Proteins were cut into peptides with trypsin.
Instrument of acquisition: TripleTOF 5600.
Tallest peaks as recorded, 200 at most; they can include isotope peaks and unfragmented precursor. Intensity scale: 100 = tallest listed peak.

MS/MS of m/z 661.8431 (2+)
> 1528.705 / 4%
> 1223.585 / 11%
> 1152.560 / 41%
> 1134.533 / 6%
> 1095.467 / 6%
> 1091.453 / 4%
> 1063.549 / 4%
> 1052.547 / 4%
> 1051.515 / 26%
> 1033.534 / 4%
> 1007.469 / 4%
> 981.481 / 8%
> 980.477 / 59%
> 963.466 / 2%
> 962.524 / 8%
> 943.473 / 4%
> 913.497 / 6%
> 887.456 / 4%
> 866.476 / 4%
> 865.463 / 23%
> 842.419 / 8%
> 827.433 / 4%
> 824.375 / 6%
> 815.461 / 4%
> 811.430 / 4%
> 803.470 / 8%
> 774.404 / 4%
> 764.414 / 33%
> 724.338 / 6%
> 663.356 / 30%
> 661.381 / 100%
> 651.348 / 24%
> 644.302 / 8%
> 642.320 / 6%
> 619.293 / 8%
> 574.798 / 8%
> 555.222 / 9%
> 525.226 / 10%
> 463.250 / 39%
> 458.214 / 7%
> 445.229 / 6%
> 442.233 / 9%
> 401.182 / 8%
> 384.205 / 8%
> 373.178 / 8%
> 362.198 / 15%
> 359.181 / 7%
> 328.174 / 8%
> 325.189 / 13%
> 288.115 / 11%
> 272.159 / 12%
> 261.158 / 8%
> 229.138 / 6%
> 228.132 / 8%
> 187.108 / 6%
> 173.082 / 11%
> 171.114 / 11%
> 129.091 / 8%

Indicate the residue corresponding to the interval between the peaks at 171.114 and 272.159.
Difference 101.045, in line with threonine (T) (residue mass 101.048).

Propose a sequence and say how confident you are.
VATADTTTVTTGGK, 99%

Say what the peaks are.
b2 = 171.114; y2-NH3 = 187.108; y3 = 261.158; b3 = 272.159; b4-H2O = 325.189; y4 = 362.198; y5 = 463.250; b7-H2O = 642.320; y8 = 764.414; b9-H2O = 842.419; y9 = 865.463; b10-H2O = 943.473; y10-NH3 = 963.466; y10 = 980.477; y10 isotope = 981.481; y11-H2O = 1033.534; y11 = 1051.515; y12 = 1152.560; y13 = 1223.585